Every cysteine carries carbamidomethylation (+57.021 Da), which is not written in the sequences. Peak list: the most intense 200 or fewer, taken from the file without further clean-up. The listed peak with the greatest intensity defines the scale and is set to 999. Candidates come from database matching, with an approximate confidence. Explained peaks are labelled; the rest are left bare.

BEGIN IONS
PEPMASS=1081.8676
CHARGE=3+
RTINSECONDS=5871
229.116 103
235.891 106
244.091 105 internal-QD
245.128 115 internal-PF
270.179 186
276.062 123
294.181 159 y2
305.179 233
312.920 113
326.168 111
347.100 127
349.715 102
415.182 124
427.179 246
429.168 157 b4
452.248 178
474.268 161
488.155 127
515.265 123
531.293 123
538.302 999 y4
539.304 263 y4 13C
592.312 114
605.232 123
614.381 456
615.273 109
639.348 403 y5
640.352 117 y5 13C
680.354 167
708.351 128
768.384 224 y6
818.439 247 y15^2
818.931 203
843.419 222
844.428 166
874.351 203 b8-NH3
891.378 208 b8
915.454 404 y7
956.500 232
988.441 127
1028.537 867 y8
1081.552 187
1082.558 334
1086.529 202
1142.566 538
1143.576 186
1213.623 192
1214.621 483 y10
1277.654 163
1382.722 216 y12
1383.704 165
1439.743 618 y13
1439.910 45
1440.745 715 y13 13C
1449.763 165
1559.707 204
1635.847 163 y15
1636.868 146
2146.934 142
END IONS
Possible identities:
- ANQDTFDVIVTDSSDPVGPASVLFETPFFK, probability 90%
Molecular formula: C148H219N33O49
Order not shown by the fragments: A1-D4, T5-V8, I9-D15, P16-V17, P19-A20, S21-V22, P27-F28, F29-K30
Further peaks fit a co-eluting peptide: VAVFGVGDQQSYGDNFCDAAGELYDLFSAK, charge 3, m/z 1081.83; its peaks: b3 270.179, y3 305.179, y4 452.248, b5 474.268, y6 680.354, y7 843.419, y8 956.500, y10 1142.566

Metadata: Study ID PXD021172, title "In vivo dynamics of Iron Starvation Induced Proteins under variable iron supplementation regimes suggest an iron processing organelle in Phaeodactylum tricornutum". This one is from Phaeodactylum tricornutum. The sample: material: cells. Proteolysis: trypsin. The instrument used was Q Exactive Plus.